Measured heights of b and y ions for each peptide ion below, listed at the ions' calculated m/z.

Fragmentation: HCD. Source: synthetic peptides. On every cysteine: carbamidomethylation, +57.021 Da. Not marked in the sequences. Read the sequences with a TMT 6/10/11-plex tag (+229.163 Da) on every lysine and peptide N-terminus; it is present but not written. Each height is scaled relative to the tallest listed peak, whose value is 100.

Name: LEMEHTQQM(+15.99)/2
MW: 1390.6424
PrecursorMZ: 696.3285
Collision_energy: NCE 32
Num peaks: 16
166.053 19 y1
294.112 16 y2
343.254 86 b1
422.170 4 y3
435.223 41 b5^2+
472.297 16 b2
485.747 47 b6^2+
523.218 5 y4
549.776 48 b7^2+
603.337 20 b3
613.805 40 b8^2+
660.277 5 y5
732.380 100 b4
869.439 59 b5
970.487 25 b6
1098.545 16 b7

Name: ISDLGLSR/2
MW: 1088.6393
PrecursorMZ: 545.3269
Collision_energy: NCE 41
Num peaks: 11
175.119 66 y1
262.151 10 y2
343.254 24 b1
375.235 4 y3
430.286 11 b2
432.257 11 y4
658.397 23 b4
660.367 7 y6
715.419 100 b5
747.400 31 y7
828.503 16 b6

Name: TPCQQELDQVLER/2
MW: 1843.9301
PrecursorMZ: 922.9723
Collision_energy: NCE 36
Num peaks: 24
175.119 38 y1
304.162 7 y2
331.218 87 b1
417.246 8 y3
516.314 6 y4
588.301 11 b3
644.373 87 y5
709.341 1 y11^2+
716.360 13 b4
757.867 14 y12^2+
759.400 12 y6
844.418 10 b5
872.484 15 y7
973.461 21 b6
1001.526 13 y8
1086.545 5 b7
1129.585 13 y9
1201.572 37 b8
1257.643 11 y10
1329.631 11 b9
1417.674 10 y11
1428.699 6 b10
1514.727 100 y12
1541.783 2 b11

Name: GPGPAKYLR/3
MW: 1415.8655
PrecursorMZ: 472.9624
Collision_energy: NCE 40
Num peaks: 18
175.119 93 y1
287.192 34 b1
288.203 9 y2
384.244 2 b2
404.766 2 y4^2+
441.266 71 b3
451.266 11 y3
483.810 100 b6^2+
488.811 12 y6^2+
517.321 8 y7^2+
565.342 39 b7^2+
565.848 60 y8^2+
609.356 13 b5
621.884 22 b8^2+
808.524 5 y4
879.561 3 y5
976.614 14 y6
1033.636 11 y7

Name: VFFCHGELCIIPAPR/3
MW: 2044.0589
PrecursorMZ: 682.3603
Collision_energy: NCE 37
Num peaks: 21
175.119 18 y1
272.172 12 y2
329.239 13 b1
440.262 81 y4
460.736 30 b5^2+
476.307 33 b2
489.247 55 b6^2+
553.346 31 y5
553.768 100 b7^2+
610.310 34 b8^2+
623.375 50 b3
631.837 8 y11^2+
666.430 30 y6
690.326 25 b9^2+
783.406 73 b4
826.460 58 y7
920.465 7 b5
939.544 42 y8
1068.587 18 y9
1125.609 53 y10
1262.667 5 y11

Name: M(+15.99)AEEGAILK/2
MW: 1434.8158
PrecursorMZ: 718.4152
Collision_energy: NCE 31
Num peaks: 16
376.276 100 y1
377.206 52 b1
448.243 19 b2
489.360 77 y2
577.285 31 b3
602.444 37 y3
673.481 18 y4
706.328 43 b4
730.502 94 y5
763.349 9 b5
834.386 29 b6
859.545 61 y6
947.471 44 b7
988.588 35 y7
1059.625 83 y8
1060.555 32 b8

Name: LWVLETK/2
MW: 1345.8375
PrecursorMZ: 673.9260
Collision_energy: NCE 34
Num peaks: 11
343.254 100 b1
376.276 25 y1
477.323 51 y2
529.334 69 b2
606.366 44 y3
628.402 61 b3
719.450 85 y4
741.486 40 b4
818.518 55 y5
870.529 29 b5
1004.598 94 y6

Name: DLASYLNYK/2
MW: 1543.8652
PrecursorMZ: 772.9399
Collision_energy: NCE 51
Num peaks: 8
345.197 100 b1
376.276 8 y1
458.281 31 b2
529.318 26 b3
539.339 3 y2
616.350 17 b4
653.382 1 y3
779.414 2 b5

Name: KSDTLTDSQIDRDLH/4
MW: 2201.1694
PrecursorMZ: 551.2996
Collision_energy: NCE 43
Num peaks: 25
156.077 100 y1
269.161 13 y2
270.648 2 y4^2+
294.218 4 b1^2+
337.734 3 b2^2+
384.188 3 y3
384.704 1 y6^2+
395.247 100 b3^2+
445.771 47 b4^2+
502.313 18 b5^2+
540.289 6 y4
552.837 7 b6^2+
587.428 1 b1
607.004 3 b12^3+
610.350 35 b7^2+
645.346 12 b13^3+
653.866 5 b8^2+
655.316 8 y5
717.896 3 b9^2+
768.400 7 y6
789.487 2 b3
831.951 2 b11^2+
896.458 1 y7
983.490 2 y8
1199.565 1 y10

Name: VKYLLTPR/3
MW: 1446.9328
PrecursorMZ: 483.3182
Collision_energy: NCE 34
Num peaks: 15
175.119 33 y1
272.172 15 y2
329.239 16 b1
343.752 25 b2^2+
373.219 5 y3
425.284 41 b3^2+
481.826 90 b4^2+
486.303 18 y4
538.368 88 b5^2+
560.358 37 y7^2+
588.891 100 b6^2+
599.388 11 y5
637.418 16 b7^2+
686.497 2 b2
762.451 11 y6

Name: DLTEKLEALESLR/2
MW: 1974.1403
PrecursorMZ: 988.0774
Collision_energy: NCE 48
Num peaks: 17
175.119 63 y1
288.203 11 y2
345.197 100 b1
375.235 39 y3
458.281 26 b2
504.278 6 y4
559.329 23 b3
579.860 5 b6^2+
617.362 7 y5
644.395 25 y9^2+
679.900 8 b8^2+
688.399 47 y6
800.964 3 b10^2+
817.441 7 y7
1045.629 5 b5
1158.714 3 b6
1287.783 6 y9